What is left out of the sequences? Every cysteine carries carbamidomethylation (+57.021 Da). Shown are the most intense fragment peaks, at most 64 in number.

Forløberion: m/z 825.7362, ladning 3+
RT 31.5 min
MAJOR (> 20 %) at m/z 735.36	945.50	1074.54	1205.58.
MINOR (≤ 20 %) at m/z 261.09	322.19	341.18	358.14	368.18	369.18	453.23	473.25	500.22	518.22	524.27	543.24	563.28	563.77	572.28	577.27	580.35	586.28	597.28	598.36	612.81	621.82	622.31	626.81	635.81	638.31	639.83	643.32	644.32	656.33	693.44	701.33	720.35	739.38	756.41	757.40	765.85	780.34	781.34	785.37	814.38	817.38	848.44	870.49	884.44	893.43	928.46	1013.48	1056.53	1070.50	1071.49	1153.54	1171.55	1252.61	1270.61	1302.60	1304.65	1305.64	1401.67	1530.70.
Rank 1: PKDDSIEVEGTVMEPLPNAMFR
Certainty: confident
Runners-up: none
Modified residues: none | Chemical formula: C107H171N27O36S2 | Theoretical neutral mass: 2474.1821 Da | Mass error: +1.9 ppm | Bond coverage: 17 of 21 | Protein match: Translation initiation factor IF-1 (infA, Q1D753) | Position in protein: 2-23 | Organism: Myxococcus xanthus | Neutral mass: 2474.187 Da | Order not fixed by the main ion series: P1-D3, D4-S5, F21-R22
Peak assignments:
* 322.19 = y2 +FR
* 453.23 = y3 +M
* 524.27 = y4 +A
* 638.31 = y5 +N
* 735.36 = y6 +P
* 368.18 = y6^2
* 848.44 = y7 +L
* 945.50 = y8 +P
* 473.25 = y8^2
* 1074.54 = y9 +E
* 1205.58 = y10 +M
* 1304.65 = y11 +V
* 341.18 = b3 +PKD
* 543.24 = b5 +DS
* 656.33 = b6 +I
* 785.37 = b7 +E
* 884.44 = b8 +V
* 1013.48 = b9 +E
* 1070.50 = b10 +G
* 1171.55 = b11 +T
* 586.28 = b11^2
* 1270.61 = b12 +V
* 635.81 = b12^2
* 1401.67 = b13 +M
* 701.33 = b13^2
* 1530.70 = b14 +E
* 765.85 = b14^2
* 814.38 = b15^2 +P
* 928.46 = y8-17
* 1056.53 = y9-18
* 1153.54 = b11-18
* 577.27 = b11-18^2
* 1252.61 = b12-18
* 626.81 = b12-18^2
* 261.09 = ME internal
* 358.14 = MEP internal

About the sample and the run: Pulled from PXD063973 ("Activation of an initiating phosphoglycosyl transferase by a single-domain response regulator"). The sample originates from Myxococcus xanthus DK 1622. The study asks how the phosphorylated single-domain response regulator EpsW activates exopolysaccharide biosynthesis in Myxococcus xanthus. It compares whole-cell proteomes of an epsW deletion mutant and wild type, and uses MiniTurbo proximity labelling (mTurbo-EpsW versus an sfGFP-mTurbo control) in wild type, difE and difD difG mutant backgrounds to find EpsW interaction partners. Experimental condition: strain: DK1622 background; material: cells. The sample was digested using trypsin. Setup: Orbitrap Exploris 480, HCD.